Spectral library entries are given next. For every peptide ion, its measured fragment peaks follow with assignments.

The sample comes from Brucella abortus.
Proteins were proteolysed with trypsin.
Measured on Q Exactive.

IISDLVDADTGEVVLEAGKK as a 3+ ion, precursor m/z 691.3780
120.081 28
129.102 103 y1-H2O
136.076 24
147.113 30 y1
148.294 19
159.077 44 int TG
175.119 80
185.156 93
187.071 61 int DA
199.180 999 a2
201.123 86 int IS
203.067 36 int SD
213.160 66 int LV
215.102 62 int VD
227.176 311 b2
229.118 40 int DL
270.145 24
286.140 22 int VDA
288.139 58
298.139 32 int ISD-H2O
301.142 21
302.098 26 int DAD
316.151 547 int ISD
328.187 36 int DLV
329.185 19
332.229 95 y3
342.164 20
387.225 30
401.242 26 a4
403.254 208
404.267 31
413.267 68 y8-H2O 2+
415.222 142 int SDLV
429.234 115 b4
502.216 36
512.236 21
528.300 24
530.243 34
532.312 134 y5
565.825 20 y11 2+
601.282 34
617.770 26
618.269 36
626.776 91
627.790 34
645.387 287 y6
646.400 36
657.038 20
658.859 67 y13 2+
659.348 20
659.803 23
674.290 37
681.818 96
682.325 109
688.273 24
716.362 78 y14 2+
730.351 22
744.464 185 y7
765.904 110 y15 2+
787.346 31
822.444 36 y16 2+
843.536 161 y8
872.395 64
914.460 26 y18-H2O 2+
914.983 25
916.407 30
920.923 25
923.474 131 y18 2+
923.980 194 y18 2+ M+1
972.574 36 y9
980.521 21
1029.607 281 y10
1130.641 261 y11
1245.668 238 y12
1247.656 26
1316.708 201 y13
1413.700 56
1414.731 25
1431.739 390 y14
1433.766 111
1530.790 69 y15
Match confidence: 0.99

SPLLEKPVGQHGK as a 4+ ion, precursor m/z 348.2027
120.082 898
129.103 999 y1-H2O
130.092 405
131.091 33
136.076 85
139.087 28
147.113 644 y1
157.112 358
169.135 209
173.114 89
174.132 27
175.120 137
183.150 330
185.102 151
195.089 37
197.130 88
199.181 183
201.124 116
204.134 157 y2
207.112 32
211.085 381
213.100 34
215.140 108
216.135 131
222.125 38
226.122 35
227.176 82
232.141 637
233.164 585
234.147 601
240.135 330
241.470 212 y7 3+
243.134 37
251.152 36
253.094 120
260.198 99
261.160 28
263.641 34 y5 2+
292.165 28
298.176 45 b3
306.080 68
322.186 27
323.186 40 y3-H2O
324.164 321 y3-NH3
326.445 47 y12 4+
326.696 43 y12 4+ M+1
330.221 119
332.628 126
341.195 187 y3
352.701 28
361.701 237 y7 2+
366.180 54
380.168 36 int GQHG
397.258 132
409.225 33
425.751 93 y8 2+
434.201 887
437.215 162
453.225 109
460.251 41
481.262 42 y9-H2O 2+
501.251 30
509.250 36 y5-NH3
512.285 269
526.275 352 y5
546.809 103 y10 2+
547.285 213
565.312 96
582.237 144
583.320 691
594.298 32
623.329 54
625.339 179 y6
642.269 92
643.280 37
672.425 144
704.388 34
705.382 50
722.403 602 y7
850.497 52 y8
Match confidence: 0.99